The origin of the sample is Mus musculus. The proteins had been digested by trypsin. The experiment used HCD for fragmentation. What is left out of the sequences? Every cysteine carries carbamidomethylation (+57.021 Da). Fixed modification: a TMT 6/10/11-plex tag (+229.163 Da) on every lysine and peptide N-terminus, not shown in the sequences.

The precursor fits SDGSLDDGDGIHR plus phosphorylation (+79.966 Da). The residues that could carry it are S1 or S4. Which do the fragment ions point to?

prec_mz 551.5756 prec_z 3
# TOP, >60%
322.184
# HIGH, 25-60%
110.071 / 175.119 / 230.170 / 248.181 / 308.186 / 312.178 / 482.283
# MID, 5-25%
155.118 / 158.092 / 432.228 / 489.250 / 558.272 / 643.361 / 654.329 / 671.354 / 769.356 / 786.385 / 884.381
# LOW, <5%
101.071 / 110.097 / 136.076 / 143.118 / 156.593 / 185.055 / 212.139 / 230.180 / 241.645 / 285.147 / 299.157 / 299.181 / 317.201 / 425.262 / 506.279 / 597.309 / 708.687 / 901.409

b1 at 317.201, b2 at 432.228 and b3 at 489.250: consistent with S4, not with S1. S4 bears the modification, and the peptide is SDGS(ph)LDDGDGIHR.

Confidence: high, 99%
Interpreted peaks: 110.071: immonium H | 156.593: y2++ | 158.092: y1-NH3 | 175.119: y1 | 230.170: tag ion | 241.645: y4++ | 299.157: y5++ | 312.178: y2 | 317.201: b1 | 425.262: y3 | 432.228: b2 | 482.283: y4 | 489.250: b3 | 558.272: b4-H3PO4 | 597.309: y5 | 654.329: y6 | 671.354: b5-H3PO4 | 769.356: y7 | 786.385: b6-H3PO4 | 884.381: y8 | 901.409: b7-H3PO4